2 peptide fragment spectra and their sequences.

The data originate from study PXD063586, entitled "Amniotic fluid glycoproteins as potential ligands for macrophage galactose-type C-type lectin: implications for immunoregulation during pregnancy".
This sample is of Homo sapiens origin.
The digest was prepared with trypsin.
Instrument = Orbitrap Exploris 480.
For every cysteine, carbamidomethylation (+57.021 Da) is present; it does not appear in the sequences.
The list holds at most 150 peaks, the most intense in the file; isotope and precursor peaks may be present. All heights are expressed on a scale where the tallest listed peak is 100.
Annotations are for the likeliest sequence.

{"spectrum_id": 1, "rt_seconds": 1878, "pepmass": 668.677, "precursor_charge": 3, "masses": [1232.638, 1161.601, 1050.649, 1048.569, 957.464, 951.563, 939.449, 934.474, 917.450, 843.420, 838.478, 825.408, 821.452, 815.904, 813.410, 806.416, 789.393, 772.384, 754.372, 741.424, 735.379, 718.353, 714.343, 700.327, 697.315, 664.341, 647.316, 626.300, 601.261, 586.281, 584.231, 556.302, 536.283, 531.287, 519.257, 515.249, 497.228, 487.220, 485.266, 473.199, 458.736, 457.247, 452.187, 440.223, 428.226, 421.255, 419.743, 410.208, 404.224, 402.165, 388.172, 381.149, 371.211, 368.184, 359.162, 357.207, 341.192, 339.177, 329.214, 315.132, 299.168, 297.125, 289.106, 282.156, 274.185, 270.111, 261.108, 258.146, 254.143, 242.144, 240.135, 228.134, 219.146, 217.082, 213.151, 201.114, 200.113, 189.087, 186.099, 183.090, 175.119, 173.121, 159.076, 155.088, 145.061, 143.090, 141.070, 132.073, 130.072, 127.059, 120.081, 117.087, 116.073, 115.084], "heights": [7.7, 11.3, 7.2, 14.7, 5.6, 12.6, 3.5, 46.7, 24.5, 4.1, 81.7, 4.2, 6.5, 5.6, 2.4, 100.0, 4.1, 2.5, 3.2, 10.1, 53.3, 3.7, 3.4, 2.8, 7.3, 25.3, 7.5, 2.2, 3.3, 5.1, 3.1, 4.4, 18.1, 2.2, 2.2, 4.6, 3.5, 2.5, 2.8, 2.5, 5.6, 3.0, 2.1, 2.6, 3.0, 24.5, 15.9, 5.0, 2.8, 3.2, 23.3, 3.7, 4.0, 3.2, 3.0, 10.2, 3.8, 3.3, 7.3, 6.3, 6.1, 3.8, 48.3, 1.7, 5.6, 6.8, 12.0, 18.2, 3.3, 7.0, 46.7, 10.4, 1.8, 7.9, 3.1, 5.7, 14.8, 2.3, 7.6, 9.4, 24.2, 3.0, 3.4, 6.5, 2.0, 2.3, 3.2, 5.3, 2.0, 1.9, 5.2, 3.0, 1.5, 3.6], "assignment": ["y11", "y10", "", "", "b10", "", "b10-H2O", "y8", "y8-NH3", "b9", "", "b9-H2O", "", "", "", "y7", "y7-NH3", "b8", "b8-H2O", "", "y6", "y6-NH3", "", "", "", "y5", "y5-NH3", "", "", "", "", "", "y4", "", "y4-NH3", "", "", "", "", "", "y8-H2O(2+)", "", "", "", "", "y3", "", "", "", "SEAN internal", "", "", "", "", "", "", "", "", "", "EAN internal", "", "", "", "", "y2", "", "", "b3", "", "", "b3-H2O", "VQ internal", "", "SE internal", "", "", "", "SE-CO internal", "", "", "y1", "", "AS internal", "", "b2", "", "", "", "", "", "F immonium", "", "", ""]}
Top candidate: GSLVQASEANLQAAQDFVR (99%)
Protein's organism: Homo sapiens

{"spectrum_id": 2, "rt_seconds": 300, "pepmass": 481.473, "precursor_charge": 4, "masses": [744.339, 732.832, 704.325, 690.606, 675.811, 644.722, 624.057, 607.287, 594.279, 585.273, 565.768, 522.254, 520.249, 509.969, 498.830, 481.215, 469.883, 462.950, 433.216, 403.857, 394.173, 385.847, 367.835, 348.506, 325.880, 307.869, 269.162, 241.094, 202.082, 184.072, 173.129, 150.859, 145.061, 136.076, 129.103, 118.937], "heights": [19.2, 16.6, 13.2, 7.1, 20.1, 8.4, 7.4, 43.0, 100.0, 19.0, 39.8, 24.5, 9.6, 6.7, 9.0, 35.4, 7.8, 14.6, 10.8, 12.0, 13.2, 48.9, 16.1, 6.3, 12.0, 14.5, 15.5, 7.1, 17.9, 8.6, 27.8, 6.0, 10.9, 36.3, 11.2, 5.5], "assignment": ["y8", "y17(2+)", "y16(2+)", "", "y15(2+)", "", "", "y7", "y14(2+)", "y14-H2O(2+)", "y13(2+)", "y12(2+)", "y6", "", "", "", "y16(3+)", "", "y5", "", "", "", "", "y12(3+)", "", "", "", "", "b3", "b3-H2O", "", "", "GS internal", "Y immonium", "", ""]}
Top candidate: GGSISGGGYGSGGGKHSSGGGSR (99%)
Protein's organism: Homo sapiens